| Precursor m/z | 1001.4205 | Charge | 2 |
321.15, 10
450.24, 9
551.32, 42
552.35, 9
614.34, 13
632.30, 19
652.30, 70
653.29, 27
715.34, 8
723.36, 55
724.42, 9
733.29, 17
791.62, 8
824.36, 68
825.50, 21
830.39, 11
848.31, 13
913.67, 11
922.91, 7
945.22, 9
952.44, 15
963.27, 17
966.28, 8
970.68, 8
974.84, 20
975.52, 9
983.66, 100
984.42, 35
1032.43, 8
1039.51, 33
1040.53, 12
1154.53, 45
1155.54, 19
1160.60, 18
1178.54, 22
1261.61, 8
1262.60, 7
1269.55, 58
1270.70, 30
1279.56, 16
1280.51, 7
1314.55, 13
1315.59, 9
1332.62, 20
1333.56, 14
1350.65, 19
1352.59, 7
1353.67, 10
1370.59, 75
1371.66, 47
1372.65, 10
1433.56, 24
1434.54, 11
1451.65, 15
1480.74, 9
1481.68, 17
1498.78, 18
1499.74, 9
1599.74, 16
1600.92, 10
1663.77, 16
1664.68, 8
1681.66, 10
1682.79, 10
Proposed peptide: ASDETQTDDSQTATTESSK
Posterior probability: 99%
Modified residues: none
Formula: C76H124N22O41
Calculated mass: 2000.8294 Da
Share of listed intensity explained: 76%
Protein: Peptidoglycan DL-endopeptidase CwlO (cwlO, P40767)
Organism: Bacillus subtilis
Stretches of unproven order: S2-E4, S17-K19
Peaks accounted for: 321.15: y3, 450.24: y4, 551.32: y5, 552.35: y5 isotope, 614.34: b6-18, 632.30: b6, 652.30: y6, 653.29: y6 isotope, 715.34: b7-18, 723.36: y7, 724.42: y7 isotope, 733.29: b7, 824.36: y8, 825.50: y8 isotope, 830.39: b8-18, 848.31: b8, 952.44: y9, 963.27: b9, 966.28: y18^2, 1032.43: b10-18, 1039.51: y10, 1040.53: y10 isotope, 1154.53: y11, 1155.54: y11 isotope, 1178.54: b11, 1261.61: b12-18, 1269.55: y12, 1270.70: y12 isotope, 1279.56: b12, 1280.51: b12 isotope, 1332.62: b13-18, 1350.65: b13, 1352.59: y13-18, 1353.67: y13-17, 1370.59: y13, 1371.66: y13 isotope, 1433.56: b14-18, 1451.65: b14, 1480.74: y14-18, 1481.68: y14-17, 1498.78: y14, 1499.74: y14 isotope, 1599.74: y15, 1600.92: y15 isotope, 1681.66: b16, 1682.79: b16 isotope

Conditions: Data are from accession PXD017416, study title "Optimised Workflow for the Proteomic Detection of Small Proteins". Derived from Bacillus subtilis subsp. subtilis str. 168. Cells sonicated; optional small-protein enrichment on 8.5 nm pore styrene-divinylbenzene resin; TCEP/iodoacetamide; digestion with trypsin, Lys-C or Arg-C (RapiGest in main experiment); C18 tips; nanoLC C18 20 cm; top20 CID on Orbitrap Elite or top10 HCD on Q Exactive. Sample details: strain: 168 trp+; material: cells (intracellular proteins); extract: Lys-C digest; method: LTQ Orbitrap Elite, CID. Proteins were cut into peptides with trypsin. The technique used to fragment the peptides was CID. Fragment tolerance: 0.5 m/z.